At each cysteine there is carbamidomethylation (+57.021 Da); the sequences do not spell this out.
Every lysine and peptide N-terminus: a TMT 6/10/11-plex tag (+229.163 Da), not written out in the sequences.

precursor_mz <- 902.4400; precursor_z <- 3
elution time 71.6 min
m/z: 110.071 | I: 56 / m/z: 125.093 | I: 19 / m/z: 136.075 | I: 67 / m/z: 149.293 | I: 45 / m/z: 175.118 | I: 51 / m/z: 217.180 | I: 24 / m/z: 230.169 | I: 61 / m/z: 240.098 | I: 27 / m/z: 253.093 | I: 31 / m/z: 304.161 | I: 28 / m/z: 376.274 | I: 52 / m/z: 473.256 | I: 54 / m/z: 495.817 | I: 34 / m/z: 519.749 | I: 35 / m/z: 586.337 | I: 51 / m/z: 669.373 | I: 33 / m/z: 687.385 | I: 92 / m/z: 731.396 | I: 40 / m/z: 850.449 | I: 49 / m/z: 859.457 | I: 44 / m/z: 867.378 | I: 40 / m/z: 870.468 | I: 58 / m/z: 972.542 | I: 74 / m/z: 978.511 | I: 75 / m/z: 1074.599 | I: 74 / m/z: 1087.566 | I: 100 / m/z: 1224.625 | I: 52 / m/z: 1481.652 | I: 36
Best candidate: NELTYQMEQDHN(deam)LQSVLQER
Confidence: 0.99
PTMs: deamidation on N12
Chemical formula: C111[13C]4H182N31[15N]O41S
Calculated monoisotopic mass: 2704.2965 Da
Bonds covered: 12 of 19
Source protein: ATP-dependent RNA helicase A (Dhx9, O70133)
Protein's organism: Mus musculus
Neutral mass: 2704.298 Da
Residues the ladder does not order: N1-E2, M7-D10, S15-Q18
Peaks accounted for: H immonium 110.071; Y immonium 136.075; y(1) 175.118; cleaved tag 230.169; int DH 253.093; y(2) 304.161; b(2) 473.256; b(3) 586.337; b(4)-18 669.373; b(4) 687.385; y(6) 731.396; b(5) 850.449; y(7) 859.457; b(12)^2 867.378; y(8) 972.542; b(6) 978.511; y(9) 1087.566; y(10) 1224.625; b(10) 1481.652

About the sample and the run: Species listed for the study: Homo sapiens and Mus musculus. Sample details: method: TMT isobaric labelling, high pH reversed-phase fractionation, nanoLC-MS/MS DDA; fraction: fraction 7. The proteins had been digested by trypsin. Tandem mass spectra were obtained by HCD.